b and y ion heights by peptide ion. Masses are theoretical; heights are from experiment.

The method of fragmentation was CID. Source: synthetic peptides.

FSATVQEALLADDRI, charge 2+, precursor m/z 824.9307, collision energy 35
288.203	90	y2
403.230	260	y3
407.193	30	b4
443.753	10	y8++
506.261	80	b5
518.257	549	y4
572.304	20	y10++
589.294	999	y5
634.320	60	b6
702.378	749	y6
707.880	60	y13++
751.396	40	y14++
759.383	470	b14++
763.362	90	b7
815.462	270	y7
834.399	20	b8
886.499	330	y8
947.483	210	b9
1015.542	330	y9
1060.567	270	b10
1131.604	200	b11
1143.600	759	y10
1242.669	150	y11
1246.631	70	b12
1343.717	90	y12
1361.658	30	b13
1414.754	20	y13

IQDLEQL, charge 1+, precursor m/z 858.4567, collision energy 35
242.150	20	b2
260.160	20	y2
357.177	190	b3
389.203	60	y3
470.261	170	b4
502.287	40	y4
599.304	779	b5
617.314	160	y5
727.362	999	b6
745.373	50	y6

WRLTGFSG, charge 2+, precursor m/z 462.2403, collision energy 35
163.071	300	y2
279.163	10	b4++
310.140	30	y3
343.188	120	b2
367.161	120	y4
381.208	80	b6++
424.724	999	b7++
456.272	40	b3
468.209	10	y5
557.319	170	b4
581.293	100	y6
614.341	80	b5
737.394	20	y7
761.409	779	b6